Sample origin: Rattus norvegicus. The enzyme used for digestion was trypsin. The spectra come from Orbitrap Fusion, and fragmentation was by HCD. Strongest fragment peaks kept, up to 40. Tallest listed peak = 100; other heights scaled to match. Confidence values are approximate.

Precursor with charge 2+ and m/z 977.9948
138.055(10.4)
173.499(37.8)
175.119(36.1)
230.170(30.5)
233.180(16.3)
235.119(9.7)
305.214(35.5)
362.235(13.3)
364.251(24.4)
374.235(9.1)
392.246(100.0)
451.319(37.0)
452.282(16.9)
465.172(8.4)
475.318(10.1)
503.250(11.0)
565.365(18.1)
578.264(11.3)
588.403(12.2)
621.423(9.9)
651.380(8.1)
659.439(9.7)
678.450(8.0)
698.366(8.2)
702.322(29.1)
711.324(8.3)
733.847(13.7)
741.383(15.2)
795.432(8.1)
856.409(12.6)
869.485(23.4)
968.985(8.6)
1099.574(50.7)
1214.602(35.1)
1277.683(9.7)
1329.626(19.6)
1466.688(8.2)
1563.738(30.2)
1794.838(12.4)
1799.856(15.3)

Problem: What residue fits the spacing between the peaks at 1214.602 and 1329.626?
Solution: A residue mass of 115.027, that of aspartate (D), matches the observed gap of 115.024.

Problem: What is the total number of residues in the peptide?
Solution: Length: 14 residues.

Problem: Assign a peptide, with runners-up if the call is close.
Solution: (+304.21)-SPHDDTESFTVFLR (confidence 99%)

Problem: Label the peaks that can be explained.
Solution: 392.25 -> b1 | 1099.57 -> y9 | 175.12 -> y1 | 305.21 -> intact tag | 1214.60 -> y10 | 1563.74 -> y13 | 702.32 -> b10-H2O++ | 364.25 -> a1 | 869.49 -> y7 | 1329.63 -> y11 | 741.38 -> b4 | 733.85 -> y12++ | 856.41 -> b5 | 578.26 -> b8-H2O++ | 235.12 -> internal PH | 968.99 -> prec-H2O++ | 465.17 -> internal PHDD | 711.32 -> b10++ | 1466.69 -> y12

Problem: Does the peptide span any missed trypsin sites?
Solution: Missed cleavages: none.

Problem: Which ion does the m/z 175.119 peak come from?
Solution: Assignment for m/z 175.119: y1, i.e. the last residue (R), charge 1+.

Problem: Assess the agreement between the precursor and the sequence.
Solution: The expected m/z is 977.9951, making the error -0.3 ppm.

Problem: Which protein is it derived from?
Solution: Proton-coupled zinc antiporter SLC30A9, mitochondrial (Slc30a9, A0A8I5ZUD8), residues 156 to 169.